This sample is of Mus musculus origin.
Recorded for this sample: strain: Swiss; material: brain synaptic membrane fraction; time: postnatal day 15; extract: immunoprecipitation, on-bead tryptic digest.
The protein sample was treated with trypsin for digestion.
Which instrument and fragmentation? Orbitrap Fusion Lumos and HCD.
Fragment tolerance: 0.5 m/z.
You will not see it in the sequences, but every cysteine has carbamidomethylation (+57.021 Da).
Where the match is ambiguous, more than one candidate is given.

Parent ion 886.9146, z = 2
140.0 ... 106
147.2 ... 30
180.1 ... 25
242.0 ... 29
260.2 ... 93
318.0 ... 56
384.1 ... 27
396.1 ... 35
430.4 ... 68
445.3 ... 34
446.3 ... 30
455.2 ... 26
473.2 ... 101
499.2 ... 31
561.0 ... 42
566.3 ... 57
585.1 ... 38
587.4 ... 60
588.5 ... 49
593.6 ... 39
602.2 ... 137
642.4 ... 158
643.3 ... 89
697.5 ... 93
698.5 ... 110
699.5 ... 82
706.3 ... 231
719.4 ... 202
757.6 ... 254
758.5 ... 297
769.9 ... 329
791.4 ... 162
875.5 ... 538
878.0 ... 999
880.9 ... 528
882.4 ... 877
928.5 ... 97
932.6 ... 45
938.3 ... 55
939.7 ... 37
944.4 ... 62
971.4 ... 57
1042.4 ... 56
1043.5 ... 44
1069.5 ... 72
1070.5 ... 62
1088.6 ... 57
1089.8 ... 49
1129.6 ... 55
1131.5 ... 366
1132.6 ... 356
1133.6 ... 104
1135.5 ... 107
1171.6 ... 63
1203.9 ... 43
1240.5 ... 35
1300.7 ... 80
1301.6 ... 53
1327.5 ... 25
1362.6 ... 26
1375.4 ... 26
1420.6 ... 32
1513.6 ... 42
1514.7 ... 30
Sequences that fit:
1. SFTHEQDSHGNSSVIK, very strong, 99%
Chemical formula: C74H113N23O28
Precursor error: +1.2 ppm
Bonds covered: 10 of 15
Organism: Mus musculus
Measured neutral mass: 1771.815 Da
Order not shown by the fragments: S1-F2, Q6-D7, S8-H9, G10-N11, S13-V14
Interpreted peaks:
878.0 → precursor-H2O²⁺
769.9 → y14²⁺
757.6 → b14²⁺
719.4 → y13²⁺
602.2 → b5
473.2 → b4
928.5 → y9
260.2 → y2
1300.7 → y12
1069.5 → b9
1171.6 → y11
318.0 → b3-H2O
1301.6 → y12 iso1
1513.6 → b14
1240.5 → b11
445.3 → a4
1420.6 → y13-NH3
1514.7 → b14 iso1
446.3 → y4
147.2 → y1
455.2 → b4-H2O
1327.5 → b12